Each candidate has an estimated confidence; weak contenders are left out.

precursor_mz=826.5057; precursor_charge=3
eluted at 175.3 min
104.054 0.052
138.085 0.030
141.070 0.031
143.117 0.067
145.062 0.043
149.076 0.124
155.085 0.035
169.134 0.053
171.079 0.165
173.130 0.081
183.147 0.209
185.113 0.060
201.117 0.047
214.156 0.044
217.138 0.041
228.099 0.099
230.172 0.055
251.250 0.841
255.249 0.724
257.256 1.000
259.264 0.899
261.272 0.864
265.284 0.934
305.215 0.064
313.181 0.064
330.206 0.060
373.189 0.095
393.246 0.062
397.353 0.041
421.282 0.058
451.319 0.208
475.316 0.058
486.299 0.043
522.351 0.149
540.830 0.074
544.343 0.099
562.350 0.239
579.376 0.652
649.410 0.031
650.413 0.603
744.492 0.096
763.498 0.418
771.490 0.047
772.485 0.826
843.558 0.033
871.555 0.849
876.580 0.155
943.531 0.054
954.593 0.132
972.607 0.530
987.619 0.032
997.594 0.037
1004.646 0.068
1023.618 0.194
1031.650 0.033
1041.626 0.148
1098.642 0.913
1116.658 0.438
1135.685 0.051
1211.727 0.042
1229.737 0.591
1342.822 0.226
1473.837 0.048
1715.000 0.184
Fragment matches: 451.319 y1, 522.351 y2, 579.376 y3, 650.413 y4, 763.498 y5, 876.580 y6, 1004.646 y7, 1135.685 y8, 475.316 b2, 562.350 b3, 772.485 b5, 871.555 b6, 972.607 b7, 1116.658 b9, 1229.737 b10, 1342.822 b11, 1715.000 b14, 987.619 y7-17, 544.343 b3-18, 954.593 b7-18, 1041.626 b8-18, 1098.642 b9-18, 1211.727 b10-18, 744.492 a5, 843.558 a6, 145.062 SG internal, 373.189 IMQ internal, 104.054 M immonium, 305.215 tag ion
Best match: (tmtpro)-GISPIVTSGLIMQLLAGAK(tmtpro), secure, 99%
Molecular formula: C100[13C]14H199N23[15N]4O30S
Precursor error: +0.2 ppm
Matched intensity: 52%
Cleavages seen: 15 of 18
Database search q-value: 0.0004
Order taken from the database: G1-I2, P4-I5, S8-G9

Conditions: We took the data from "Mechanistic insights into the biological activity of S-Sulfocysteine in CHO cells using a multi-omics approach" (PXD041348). The specimen is from Cricetulus griseus. Experimental condition: run type: fraction series; strain: CHO-K1 GS; material: cells; extract: tryptic peptides, high pH reversed-phase fraction; fraction: fraction 4. Digestion: trypsin. Recorded on timsTOF Pro.